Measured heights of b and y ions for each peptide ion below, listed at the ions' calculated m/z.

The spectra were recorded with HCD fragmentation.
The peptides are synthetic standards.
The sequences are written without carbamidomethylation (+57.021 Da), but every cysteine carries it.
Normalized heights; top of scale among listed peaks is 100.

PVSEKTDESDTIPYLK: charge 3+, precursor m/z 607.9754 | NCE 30
(147.113, 18) <y1>
(197.128, 27) <b2>
(260.197, 17) <y2>
(284.160, 2) <b3>
(379.190, 10) <b7^2>
(413.203, 3) <b4>
(423.260, 4) <y3>
(520.313, 100) <y4>
(544.741, 12) <b10^2>
(595.265, 15) <b11^2>
(633.397, 8) <y5>
(651.807, 3) <b12^2>
(705.362, 17) <y12^2>
(734.445, 12) <y6>
(769.883, 3) <y13^2>
(813.399, 63) <y14^2>
(849.472, 11) <y7>
(862.933, 34) <y15^2>
(886.415, 4) <b8>
(936.504, 15) <y8>
(1065.546, 12) <y9>
(1088.474, 3) <b10>
(1180.573, 4) <y10>
(1189.522, 7) <b11>
(1281.621, 14) <y11>
(1302.606, 3) <b12>

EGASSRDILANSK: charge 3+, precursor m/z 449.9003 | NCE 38
(147.113, 43) <y1>
(187.071, 9) <b2>
(234.145, 100) <y2>
(348.188, 39) <y3>
(419.225, 86) <y4>
(458.764, 4) <y8^2>
(502.280, 20) <y9^2>
(532.309, 47) <y5>
(545.796, 35) <y10^2>
(581.315, 6) <y11^2>
(609.826, 3) <y12^2>
(645.393, 4) <y6>
(703.301, 1) <b7>
(760.420, 6) <y7>
(929.469, 3) <b9>

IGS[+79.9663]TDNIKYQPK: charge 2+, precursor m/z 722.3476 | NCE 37
(147.113, 14) <y1>
(171.113, 6) <b2>
(244.166, 100) <y2>
(338.111, 3) <b3>
(372.224, 8) <y3>
(439.159, 1) <b4>
(445.758, 6) <y7^2>
(503.272, 3) <y8^2>
(535.287, 21) <y4>
(553.796, 6) <y9^2>
(663.382, 33) <y5>
(776.466, 10) <y6>
(781.313, 1) <b7>
(890.509, 15) <y7>
(1005.536, 11) <y8>
(1106.584, 7) <y9>

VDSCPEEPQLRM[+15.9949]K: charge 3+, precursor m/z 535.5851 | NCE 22
(215.103, 28) <b2>
(302.135, 4) <b3>
(394.726, 4) <y6^2>
(459.247, 2) <y7^2>
(462.165, 4) <b4>
(572.295, 63) <y9^2>
(652.310, 11) <y10^2>
(695.826, 100) <y11^2>
(753.340, 51) <y12^2>

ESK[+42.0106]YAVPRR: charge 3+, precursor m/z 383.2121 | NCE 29
(175.119, 10) <y1>
(214.640, 8) <y3^2>
(264.174, 10) <y4^2>
(299.693, 40) <y5^2>
(381.224, 100) <y6^2>
(428.273, 9) <y3>
(466.277, 24) <y7^2>
(509.793, 13) <y8^2>
(527.341, 2) <y4>
(598.378, 3) <y5>

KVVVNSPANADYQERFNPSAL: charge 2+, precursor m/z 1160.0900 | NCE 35
(132.102, 3) <y1>
(203.139, 5) <y2>
(228.171, 41) <b2>
(290.171, 5) <y3>
(327.239, 88) <b3>
(387.224, 55) <y4>
(426.307, 67) <b4>
(540.350, 12) <b5>
(627.382, 37) <b6>
(795.472, 8) <b8>
(804.436, 45) <y7>
(836.426, 4) <b15^2>
(846.902, 8) <y15^2>
(909.515, 8) <b9>
(933.479, 24) <y8>
(966.982, 12) <b17^2>
(1061.537, 21) <y9>
(1094.543, 7) <b20^2>
(1095.579, 11) <b11>
(1224.601, 100) <y10>
(1339.628, 25) <y11>
(1410.665, 21) <y12>
(1595.745, 5) <y14>
(1692.798, 16) <y15>